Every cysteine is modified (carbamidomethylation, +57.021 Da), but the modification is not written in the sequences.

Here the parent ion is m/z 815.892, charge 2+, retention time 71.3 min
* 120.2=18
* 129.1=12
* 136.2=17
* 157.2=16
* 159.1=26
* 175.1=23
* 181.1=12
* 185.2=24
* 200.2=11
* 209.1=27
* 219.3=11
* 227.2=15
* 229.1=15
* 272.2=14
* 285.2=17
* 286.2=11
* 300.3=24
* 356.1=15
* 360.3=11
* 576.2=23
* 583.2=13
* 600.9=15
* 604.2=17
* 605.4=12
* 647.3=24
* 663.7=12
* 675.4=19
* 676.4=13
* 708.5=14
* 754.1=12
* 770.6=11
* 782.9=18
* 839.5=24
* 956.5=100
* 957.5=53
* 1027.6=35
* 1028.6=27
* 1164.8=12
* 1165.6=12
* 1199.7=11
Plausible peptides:
#1 GDFFHAPIEWQQR: 90%
Modifications: none; Molecular formula: C76H103N21O20; Theoretical neutral mass: 1629.7688 Da; Bonds covered: 5 of 12; Source protein: Mycothiol S-conjugate amidase (mca, A0R2W9); Residues: 247-259; Order taken from the database: G1-F4, P7-W10
Interpreted peaks:
* 120.2=18 <imm(F)>
* 129.1=12 <none>
* 136.2=17 <none>
* 157.2=16 <y1-H2O>
* 159.1=26 <imm(W)>
* 175.1=23 <y1>
* 181.1=12 <none>
* 185.2=24 <none>
* 200.2=11 <none>
* 209.1=27 <none>
* 219.3=11 <none>
* 227.2=15 <none>
* 229.1=15 <none>
* 272.2=14 <none>
* 285.2=17 <y2-H2O>
* 286.2=11 <none>
* 300.3=24 <none>
* 356.1=15 <none>
* 360.3=11 <none>
* 576.2=23 <a5>
* 583.2=13 <y9++>
* 600.9=15 <b10++>
* 604.2=17 <b5>
* 605.4=12 <none>
* 647.3=24 <a6 or y10-H2O++>
* 663.7=12 <none>
* 675.4=19 <b6>
* 676.4=13 <none>
* 708.5=14 <none>
* 754.1=12 <none>
* 770.6=11 <none>
* 782.9=18 <none>
* 839.5=24 <none>
* 956.5=100 <y7>
* 957.5=53 <y7 isotope>
* 1027.6=35 <y8>
* 1028.6=27 <y8 isotope>
* 1164.8=12 <y9>
* 1165.6=12 <none>
* 1199.7=11 <none>

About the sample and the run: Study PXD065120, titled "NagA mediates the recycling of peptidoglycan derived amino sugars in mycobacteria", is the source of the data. The sample comes from Mycolicibacterium smegmatis. Sample details: material: whole cells; medium: Middlebrook 7H9; time: mid-exponential phase (OD600 0.8); genotype: wild type. Digest: trypsin. The mass spectrometer used for acquisition was Orbitrap Fusion. The fragment scans are low resolution (about ±0.5 m/z).